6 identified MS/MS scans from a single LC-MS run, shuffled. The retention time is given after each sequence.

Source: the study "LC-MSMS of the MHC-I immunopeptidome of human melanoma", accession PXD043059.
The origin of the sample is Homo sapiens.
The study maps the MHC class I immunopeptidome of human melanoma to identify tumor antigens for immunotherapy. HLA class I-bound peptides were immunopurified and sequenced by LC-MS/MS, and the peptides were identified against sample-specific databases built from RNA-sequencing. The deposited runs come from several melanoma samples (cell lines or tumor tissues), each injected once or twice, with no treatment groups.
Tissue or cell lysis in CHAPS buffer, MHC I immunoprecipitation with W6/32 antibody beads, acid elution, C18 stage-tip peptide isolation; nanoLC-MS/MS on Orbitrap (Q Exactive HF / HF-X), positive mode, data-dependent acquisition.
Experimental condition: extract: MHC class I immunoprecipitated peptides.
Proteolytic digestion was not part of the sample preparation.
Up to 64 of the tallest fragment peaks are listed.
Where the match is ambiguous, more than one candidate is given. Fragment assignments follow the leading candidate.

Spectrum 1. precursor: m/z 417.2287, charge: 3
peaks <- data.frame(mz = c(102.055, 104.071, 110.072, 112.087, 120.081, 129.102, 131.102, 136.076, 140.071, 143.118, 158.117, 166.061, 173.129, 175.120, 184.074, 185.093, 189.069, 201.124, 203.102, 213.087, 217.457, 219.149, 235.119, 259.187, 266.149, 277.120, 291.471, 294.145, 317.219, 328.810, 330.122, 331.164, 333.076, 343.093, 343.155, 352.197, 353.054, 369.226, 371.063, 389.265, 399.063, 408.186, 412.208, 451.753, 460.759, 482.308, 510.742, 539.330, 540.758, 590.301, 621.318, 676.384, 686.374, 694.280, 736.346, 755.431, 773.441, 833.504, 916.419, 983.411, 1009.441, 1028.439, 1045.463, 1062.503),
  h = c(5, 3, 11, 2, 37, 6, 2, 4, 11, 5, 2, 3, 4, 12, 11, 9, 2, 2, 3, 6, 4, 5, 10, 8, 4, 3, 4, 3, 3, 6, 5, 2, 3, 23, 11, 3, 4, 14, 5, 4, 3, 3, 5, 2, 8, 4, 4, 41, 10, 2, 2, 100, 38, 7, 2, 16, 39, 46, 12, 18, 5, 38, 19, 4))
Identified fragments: {"y1 +R": 175.120, "y3 +PP": 369.226, "y4 +L": 482.308, "y5 +G": 539.330, "y6 +H": 676.384, "y7 +P": 773.441, "y8 2+ +F": 460.759, "y3-NH3": 352.197, "b2-H2O": 213.087, "a1": 102.055, "a2": 203.102, "internal TV-CO": 173.129, "internal TV": 201.124, "internal PH": 235.119, "imm(H)": 110.072, "imm(R-NH3)": 112.087, "imm(F)": 120.081}
What it could be:
  ETVFPHGLPPR (99%)
Recorded at 55.1 min

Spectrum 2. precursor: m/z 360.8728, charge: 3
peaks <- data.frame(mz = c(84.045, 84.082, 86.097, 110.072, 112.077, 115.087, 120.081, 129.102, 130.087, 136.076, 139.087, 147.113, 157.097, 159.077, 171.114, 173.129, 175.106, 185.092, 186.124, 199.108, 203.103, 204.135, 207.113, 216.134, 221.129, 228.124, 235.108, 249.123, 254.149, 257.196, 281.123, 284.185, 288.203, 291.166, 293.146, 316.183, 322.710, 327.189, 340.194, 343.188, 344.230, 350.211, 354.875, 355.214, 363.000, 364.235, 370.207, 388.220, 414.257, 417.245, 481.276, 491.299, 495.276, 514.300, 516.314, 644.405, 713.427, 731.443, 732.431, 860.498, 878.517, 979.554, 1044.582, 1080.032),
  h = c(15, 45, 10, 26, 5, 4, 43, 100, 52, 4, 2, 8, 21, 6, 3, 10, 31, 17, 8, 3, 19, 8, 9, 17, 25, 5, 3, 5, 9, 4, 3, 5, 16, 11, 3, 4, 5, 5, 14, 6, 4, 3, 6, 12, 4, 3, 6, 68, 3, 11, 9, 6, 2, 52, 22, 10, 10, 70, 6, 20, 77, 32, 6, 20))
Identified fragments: {"y1 +K": 147.113, "y2 +G": 204.135, "y3 +S": 291.166, "y4 +P": 388.220, "y5 +K": 516.314, "y6 +K": 644.405, "y6 2+": 322.710, "y7 +S": 731.443, "y8 +F": 878.517, "y9 +T": 979.554, "y9 3+": 327.189, "b2 +TT": 203.103, "y1-H2O": 129.102, "y1-NH3": 130.087, "y2-H2O": 186.124, "y4-H2O": 370.207, "y7-H2O": 713.427, "y8-H2O": 860.498, "y9-H2O 2+": 481.276, "b2-H2O": 185.092, "a2": 175.106, "prec-H2O 3+": 354.875, "internal FS-CO": 207.113, "internal SK": 216.134, "internal TF-CO": 221.129, "internal FS": 235.108, "internal TF": 249.123, "internal KK": 257.196, "internal SKK": 344.230, "internal FSKK": 491.299, "imm(K-NH3)": 84.082, "imm(F)": 120.081}
What it could be:
  TTFSKKPSGK (99%)
Recorded at 13.4 min

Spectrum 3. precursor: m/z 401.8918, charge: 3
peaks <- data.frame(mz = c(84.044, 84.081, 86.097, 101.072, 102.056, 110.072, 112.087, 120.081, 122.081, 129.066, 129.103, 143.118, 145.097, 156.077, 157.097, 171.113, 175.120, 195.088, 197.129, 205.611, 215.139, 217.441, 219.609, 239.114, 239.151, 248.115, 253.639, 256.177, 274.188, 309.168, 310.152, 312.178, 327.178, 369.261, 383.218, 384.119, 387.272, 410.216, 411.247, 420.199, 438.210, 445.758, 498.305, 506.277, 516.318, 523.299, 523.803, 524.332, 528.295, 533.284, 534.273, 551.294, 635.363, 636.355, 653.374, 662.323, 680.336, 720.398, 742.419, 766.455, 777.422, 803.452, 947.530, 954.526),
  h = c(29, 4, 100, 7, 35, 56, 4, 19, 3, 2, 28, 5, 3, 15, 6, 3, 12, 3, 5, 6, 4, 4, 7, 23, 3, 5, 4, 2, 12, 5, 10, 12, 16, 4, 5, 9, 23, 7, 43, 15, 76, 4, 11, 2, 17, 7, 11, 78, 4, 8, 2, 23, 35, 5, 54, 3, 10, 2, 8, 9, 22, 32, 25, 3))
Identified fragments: {"y1 +H": 156.077, "y2 +R": 312.178, "y3 +V": 411.247, "y4 +I": 524.332, "y5 +E": 653.374, "y6 +I": 766.455, "b2 +HT": 239.114, "b3 +A": 310.152, "b4 +Q": 438.210, "b4 2+": 219.609, "b5 +I": 551.294, "b6 +E": 680.336, "y5-H2O": 635.363, "b4-H2O": 420.199, "b5-H2O": 533.284, "b5-NH3": 534.273, "b6-H2O": 662.323, "a4": 410.216, "a5": 523.299, "internal VR": 256.177, "internal IVR": 369.261, "internal EIVR": 498.305, "imm(E-H2O)": 84.044, "imm(L/I)": 86.097, "imm(Q)": 101.072, "imm(E)": 102.056, "imm(H)": 110.072, "imm(R-NH3)": 112.087}
What it could be:
  HTAQIEIVRH (99%)
Recorded at 32.5 min

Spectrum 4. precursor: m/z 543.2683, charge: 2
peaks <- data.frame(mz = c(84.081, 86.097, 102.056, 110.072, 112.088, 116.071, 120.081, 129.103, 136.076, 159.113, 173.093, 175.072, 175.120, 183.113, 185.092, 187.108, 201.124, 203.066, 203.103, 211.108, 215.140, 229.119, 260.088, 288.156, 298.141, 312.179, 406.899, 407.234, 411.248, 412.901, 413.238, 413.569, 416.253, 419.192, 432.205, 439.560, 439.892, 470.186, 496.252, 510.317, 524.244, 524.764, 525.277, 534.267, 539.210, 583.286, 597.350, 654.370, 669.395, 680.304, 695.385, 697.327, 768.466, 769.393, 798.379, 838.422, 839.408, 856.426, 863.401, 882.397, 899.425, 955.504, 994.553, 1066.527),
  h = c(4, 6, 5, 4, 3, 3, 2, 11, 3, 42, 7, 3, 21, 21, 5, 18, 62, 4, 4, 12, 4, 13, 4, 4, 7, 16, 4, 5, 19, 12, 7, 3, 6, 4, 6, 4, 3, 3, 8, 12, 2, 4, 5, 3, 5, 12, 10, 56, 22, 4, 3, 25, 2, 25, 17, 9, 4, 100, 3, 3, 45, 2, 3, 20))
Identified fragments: {"y1 +R": 175.120, "y4 +GYT": 496.252, "y5 +S": 583.286, "y6 +N": 697.327, "y7 +T": 798.379, "y8 +T": 899.425, "b2 +SV": 187.108, "b3 +T": 288.156, "y6-NH3": 680.304, "y8-NH3": 882.397, "a2": 159.113, "prec-H2O 2+": 534.267, "imm(R-NH3)": 112.088, "imm(Y)": 136.076}
What it could be:
  SVTTNSGYTR (99%)
Recorded at 23.8 min

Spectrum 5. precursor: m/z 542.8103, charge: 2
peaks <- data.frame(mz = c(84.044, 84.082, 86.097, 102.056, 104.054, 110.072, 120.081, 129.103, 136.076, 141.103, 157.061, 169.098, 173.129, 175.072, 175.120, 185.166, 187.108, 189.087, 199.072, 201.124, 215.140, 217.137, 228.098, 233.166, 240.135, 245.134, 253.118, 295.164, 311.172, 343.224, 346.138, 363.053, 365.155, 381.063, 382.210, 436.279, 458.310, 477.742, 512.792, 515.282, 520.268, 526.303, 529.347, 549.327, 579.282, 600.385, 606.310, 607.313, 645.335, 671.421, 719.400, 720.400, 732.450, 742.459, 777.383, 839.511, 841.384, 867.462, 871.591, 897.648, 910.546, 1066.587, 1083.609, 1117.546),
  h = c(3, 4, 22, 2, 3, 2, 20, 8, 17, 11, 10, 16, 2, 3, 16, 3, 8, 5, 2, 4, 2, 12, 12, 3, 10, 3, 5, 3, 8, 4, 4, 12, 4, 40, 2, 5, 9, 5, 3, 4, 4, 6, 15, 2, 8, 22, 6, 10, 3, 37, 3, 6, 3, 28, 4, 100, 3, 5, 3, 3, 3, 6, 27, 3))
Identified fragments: {"y1 +R": 175.120, "y4 +GLL": 458.310, "y5 +A": 529.347, "y6 +A": 600.385, "y7 +A": 671.421, "y8 +A": 742.459, "y9 +P": 839.511, "y10 +A": 910.546, "b2 +SS": 175.072, "b2-H2O": 157.061, "b3-H2O": 228.098, "internal AP-CO": 141.103, "internal AP": 169.098, "internal APA": 240.135, "internal APAA": 311.172, "internal PAAAA": 382.210, "imm(L/I)": 86.097}
What it could be:
  SSAPAAAAGLLR (99%)
Recorded at 57.6 min

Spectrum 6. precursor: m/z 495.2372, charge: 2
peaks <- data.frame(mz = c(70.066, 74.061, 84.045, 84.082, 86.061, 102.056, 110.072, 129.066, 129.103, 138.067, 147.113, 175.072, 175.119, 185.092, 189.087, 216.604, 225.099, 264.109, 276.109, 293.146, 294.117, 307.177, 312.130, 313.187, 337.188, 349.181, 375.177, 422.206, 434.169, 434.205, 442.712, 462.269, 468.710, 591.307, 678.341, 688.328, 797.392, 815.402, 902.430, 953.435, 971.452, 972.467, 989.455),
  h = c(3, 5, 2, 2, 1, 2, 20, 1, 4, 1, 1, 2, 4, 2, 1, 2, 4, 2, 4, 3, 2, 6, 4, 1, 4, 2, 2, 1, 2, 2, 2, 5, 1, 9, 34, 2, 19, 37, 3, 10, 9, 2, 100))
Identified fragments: {"y1 +R": 175.119, "y3 +SS": 349.181, "y4 +I": 462.269, "y5 +E": 591.307, "y6 +S": 678.341, "y7 +H": 815.402, "y8 +S": 902.430, "b2 +SS": 175.072, "b3 +H": 312.130, "y7-H2O": 797.392, "y8-H2O 2+": 442.712, "b3-H2O": 294.117, "internal SH": 225.099, "imm(E-H2O)": 84.045, "imm(E)": 102.056, "imm(H)": 110.072}
What it could be:
  SSHSEISSR (99%)
Recorded at 12.3 min